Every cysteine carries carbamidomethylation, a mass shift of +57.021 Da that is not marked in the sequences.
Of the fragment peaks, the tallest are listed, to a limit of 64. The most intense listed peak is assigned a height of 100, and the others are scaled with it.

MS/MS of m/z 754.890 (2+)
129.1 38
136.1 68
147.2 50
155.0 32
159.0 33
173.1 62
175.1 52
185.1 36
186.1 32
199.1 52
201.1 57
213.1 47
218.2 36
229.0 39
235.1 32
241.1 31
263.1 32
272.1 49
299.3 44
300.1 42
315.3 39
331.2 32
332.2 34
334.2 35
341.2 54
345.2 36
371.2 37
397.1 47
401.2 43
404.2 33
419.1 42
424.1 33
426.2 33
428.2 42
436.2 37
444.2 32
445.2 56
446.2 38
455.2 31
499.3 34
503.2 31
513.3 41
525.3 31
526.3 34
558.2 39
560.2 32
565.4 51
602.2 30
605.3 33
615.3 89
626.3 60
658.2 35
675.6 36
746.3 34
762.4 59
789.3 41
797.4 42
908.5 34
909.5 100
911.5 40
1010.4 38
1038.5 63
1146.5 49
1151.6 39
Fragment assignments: {"y1 +K": 147.2, "y2 +A": 218.2, "y3 +L": 331.2, "y4 +N": 445.2, "y5 +I": 558.2, "y6 +G": 615.3, "y7 +F": 762.4, "y8 +F": 909.5, "y8^2+": 455.2, "y9 +E": 1038.5, "y10 +L": 1151.6, "b2 +GD": 173.1, "y1-H2O": 129.1, "b2-H2O": 155.0}
Putative IDs: {"GDGQLEFFGINLAK": "99%"}
Modifications: none; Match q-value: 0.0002; Protein match: Na-Ca exchanger/integrin-beta4 (Tery_4754, Q10VL5); Location: 1296-1309; Taxon: Trichodesmium erythraeum; Precursor neutral mass: 1507.765 Da

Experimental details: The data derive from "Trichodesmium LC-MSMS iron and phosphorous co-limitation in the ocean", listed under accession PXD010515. The sample was prepared from Trichodesmium erythraeum IMS101. Recorded for this sample: strain: IMS101. Protein digestion was performed with trypsin. Data were collected on Orbitrap Fusion. Fragment m/z values are accurate only to about 0.5.